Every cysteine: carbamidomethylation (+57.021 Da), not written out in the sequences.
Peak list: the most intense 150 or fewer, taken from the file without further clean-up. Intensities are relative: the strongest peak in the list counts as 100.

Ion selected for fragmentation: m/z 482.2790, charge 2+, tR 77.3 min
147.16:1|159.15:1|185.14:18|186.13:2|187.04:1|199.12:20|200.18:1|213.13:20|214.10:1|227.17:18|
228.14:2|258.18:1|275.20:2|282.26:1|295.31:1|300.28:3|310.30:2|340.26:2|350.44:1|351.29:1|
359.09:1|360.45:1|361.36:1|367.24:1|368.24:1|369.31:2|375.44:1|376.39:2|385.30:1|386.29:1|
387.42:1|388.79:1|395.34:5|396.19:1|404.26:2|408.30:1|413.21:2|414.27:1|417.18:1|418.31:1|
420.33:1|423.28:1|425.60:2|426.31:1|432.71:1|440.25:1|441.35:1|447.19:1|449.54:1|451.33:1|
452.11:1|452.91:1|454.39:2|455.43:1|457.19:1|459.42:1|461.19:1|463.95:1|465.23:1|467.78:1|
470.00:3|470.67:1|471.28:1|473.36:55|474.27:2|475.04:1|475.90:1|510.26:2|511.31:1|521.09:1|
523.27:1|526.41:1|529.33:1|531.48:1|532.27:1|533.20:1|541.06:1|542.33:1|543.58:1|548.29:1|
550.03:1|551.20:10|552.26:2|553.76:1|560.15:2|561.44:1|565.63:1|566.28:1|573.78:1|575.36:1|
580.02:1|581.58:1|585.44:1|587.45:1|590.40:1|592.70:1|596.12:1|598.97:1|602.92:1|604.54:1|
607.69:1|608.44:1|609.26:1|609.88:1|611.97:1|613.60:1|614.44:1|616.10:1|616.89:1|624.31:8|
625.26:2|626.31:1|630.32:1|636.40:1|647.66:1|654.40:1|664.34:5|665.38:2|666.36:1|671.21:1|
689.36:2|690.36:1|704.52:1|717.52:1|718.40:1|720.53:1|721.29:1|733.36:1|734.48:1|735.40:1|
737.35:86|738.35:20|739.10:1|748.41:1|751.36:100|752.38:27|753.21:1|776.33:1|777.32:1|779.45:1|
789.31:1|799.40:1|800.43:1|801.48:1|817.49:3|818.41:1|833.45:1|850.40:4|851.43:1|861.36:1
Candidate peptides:
  LVSLFEQK | 99%
Modifications: none
Theoretical neutral mass: 962.5437 Da
Precursor error: -0.2 ppm
Explained intensity: 51%
Cleavages seen: 6 of 7
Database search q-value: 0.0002
Order not fixed by the main ion series: E6-Q7
Identified fragments:
* 751.36 = y6
* 473.36 = p-H2O++
* 752.38 = y6 iso1
* 213.13 = b2
* 185.14 = a2
* 551.20 = y4
* 395.34 = b4-H2O
* 664.34 = y5
* 850.40 = y7
* 300.28 = b3
* 817.49 = b7
* 552.26 = y4 iso1
* 404.26 = y3
* 560.15 = b5
* 376.39 = y6++
* 425.60 = y7++
* 665.38 = y5 iso1
* 851.43 = y7 iso1
* 396.19 = b4-H2O iso1
* 818.41 = b7 iso1

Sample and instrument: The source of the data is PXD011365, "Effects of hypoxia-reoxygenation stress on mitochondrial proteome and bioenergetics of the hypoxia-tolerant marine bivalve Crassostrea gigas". Species of origin: Magallana gigas. Recorded for this sample: material: gill mitochondria; extract: phosphoprotein-enriched mitochondrial proteins. The digest was prepared with trypsin. Spectra were acquired by CID fragmentation. Fragment tolerance: 0.5 m/z.